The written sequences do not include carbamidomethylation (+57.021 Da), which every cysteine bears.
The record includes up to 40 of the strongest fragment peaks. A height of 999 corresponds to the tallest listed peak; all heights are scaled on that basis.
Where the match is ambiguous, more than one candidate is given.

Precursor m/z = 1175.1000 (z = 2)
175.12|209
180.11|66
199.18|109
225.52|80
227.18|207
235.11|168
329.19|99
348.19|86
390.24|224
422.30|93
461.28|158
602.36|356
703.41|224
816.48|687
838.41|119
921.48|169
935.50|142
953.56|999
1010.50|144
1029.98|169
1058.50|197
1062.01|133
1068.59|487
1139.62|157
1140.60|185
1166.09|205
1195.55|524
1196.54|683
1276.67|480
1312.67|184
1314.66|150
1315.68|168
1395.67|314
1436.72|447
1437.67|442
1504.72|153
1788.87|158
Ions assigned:
175.12,y1 +R
602.36,y6
703.41,y7 +T
816.48,y8 +I
953.56,y9 +H
1068.59,y10 +D
1139.62,y11 +A
1276.67,y12 +H
1436.72,y13 +C
1788.87,y16 +NTH
227.18,b2 +LL
390.24,b3 +Y
461.28,b4 +A
1395.67,b12
199.18,a2
1166.09,precursor-NH3^2+
235.11,int(YA)
Candidates, best first:
#1 LLYAVNTHCHADHITGSGLLR as its M+1 isotope (probable, 85%)
#2 LLYAVN(deam)THCHADHITGSGLLR (unlikely, 5%)
The 1 Da shift has two readings: isotope or deamidation.
Modifications: only the fixed ones | Chemical formula: C102H162N32O30S | Calculated mass: 2347.1855 Da | Cleavages seen: 13 of 20 | Source protein: Persulfide dioxygenase ETHE1, mitochondrial (ETHE1, O95571) | Protein positions: 72-92 | Neutral mass: 2348.185 Da (M+1 peak)

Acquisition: The biological source of the sample is Homo sapiens. Sample conditions: material: colon mucosa biopsy (sigmoid); clinical group: healthy control; method: nanoLC C18, Q Exactive Plus, positive DDA, label-free. The protease used was trypsin. Fragmentation: HCD.